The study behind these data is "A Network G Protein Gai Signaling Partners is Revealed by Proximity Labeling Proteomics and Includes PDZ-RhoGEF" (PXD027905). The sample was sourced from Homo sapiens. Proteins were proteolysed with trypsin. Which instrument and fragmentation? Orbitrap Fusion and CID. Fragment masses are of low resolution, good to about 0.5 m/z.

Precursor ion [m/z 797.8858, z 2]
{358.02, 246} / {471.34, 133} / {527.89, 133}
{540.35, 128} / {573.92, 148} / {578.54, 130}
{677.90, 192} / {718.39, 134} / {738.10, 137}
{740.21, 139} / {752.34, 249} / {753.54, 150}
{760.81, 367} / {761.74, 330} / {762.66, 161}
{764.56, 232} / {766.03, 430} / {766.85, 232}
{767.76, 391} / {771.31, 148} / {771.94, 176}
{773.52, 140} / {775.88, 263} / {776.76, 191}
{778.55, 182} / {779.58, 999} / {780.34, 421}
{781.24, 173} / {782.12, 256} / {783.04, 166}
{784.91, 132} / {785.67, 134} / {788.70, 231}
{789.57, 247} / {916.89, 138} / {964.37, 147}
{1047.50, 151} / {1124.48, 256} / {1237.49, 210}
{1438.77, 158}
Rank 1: (+229.16)-QLC(+57.02)SSQNVNC(+57.02)R [confident]
Calculated mass: 1593.7554 Da
Precursor mass error: +1.0 ppm
Explained intensity: 17%
Bond coverage: 5 of 10
Protein match: Poly [ADP-ribose] polymerase tankyrase-1 (TNKS, O95271)
Location: 668-678
Observed mass: 1593.757 Da
Order taken from the database: S5-N7, V8-R11
Peaks accounted for: 1124.48: y9; 358.02: b1; 788.70: parent-H2O²⁺; 1237.49: y10; 1047.50: b7; 964.37: y8; 718.39: b4; 471.34: b2